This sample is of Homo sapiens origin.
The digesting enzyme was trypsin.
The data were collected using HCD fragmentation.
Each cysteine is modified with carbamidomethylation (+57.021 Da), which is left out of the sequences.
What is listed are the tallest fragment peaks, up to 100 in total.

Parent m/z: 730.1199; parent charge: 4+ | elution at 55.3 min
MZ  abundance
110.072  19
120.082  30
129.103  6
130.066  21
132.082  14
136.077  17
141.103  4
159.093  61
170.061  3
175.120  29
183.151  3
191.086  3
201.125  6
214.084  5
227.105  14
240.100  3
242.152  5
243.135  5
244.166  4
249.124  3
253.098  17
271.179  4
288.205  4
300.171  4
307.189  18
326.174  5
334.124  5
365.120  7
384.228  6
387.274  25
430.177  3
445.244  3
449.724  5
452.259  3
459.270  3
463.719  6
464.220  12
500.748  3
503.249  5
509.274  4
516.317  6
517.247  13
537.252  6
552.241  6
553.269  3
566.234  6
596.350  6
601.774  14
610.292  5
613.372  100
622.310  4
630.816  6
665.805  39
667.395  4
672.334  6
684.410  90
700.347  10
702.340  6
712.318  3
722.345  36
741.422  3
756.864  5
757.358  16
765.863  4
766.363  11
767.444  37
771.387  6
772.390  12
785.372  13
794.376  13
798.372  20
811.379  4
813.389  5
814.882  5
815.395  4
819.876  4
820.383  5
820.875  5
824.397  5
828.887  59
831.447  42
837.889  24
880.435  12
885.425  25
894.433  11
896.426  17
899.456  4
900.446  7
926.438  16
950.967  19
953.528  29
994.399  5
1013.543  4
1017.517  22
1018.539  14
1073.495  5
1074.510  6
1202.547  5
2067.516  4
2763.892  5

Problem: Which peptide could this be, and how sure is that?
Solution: SRWSGSHQFEQLSGSILWM(ox)APEVIR
Chance of being right: 99%

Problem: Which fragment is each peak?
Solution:
175.120: y1
288.205: y2
387.274: y3
516.317: y4
613.372: y5
307.189: y5++
684.410: y6
831.447: y7
1017.517: y8
798.372: b7
926.438: b8
463.719: b8++
1073.495: b9
537.252: b9++
1202.547: b10
601.774: b10++
665.805: b11++
722.345: b12++
765.863: b13++
794.376: b14++
837.889: b15++
894.433: b16++
950.967: b17++
271.179: y2-NH3
596.350: y5-NH3
767.444: y7-CH4SO
953.528: y8-CH4SO
500.748: y8-NH3++
756.864: b13-H2O++
757.358: b13-NH3++
785.372: b14-H2O++
828.887: b15-H2O++
885.425: b16-H2O++
201.125: int(LS)
227.105: int(PE)
242.152: int(QL)
300.171: int(LW)
326.174: int(PEV)
334.124: int(WM(ox))
110.072: Imm-H
120.082: Imm-F
159.093: Imm-W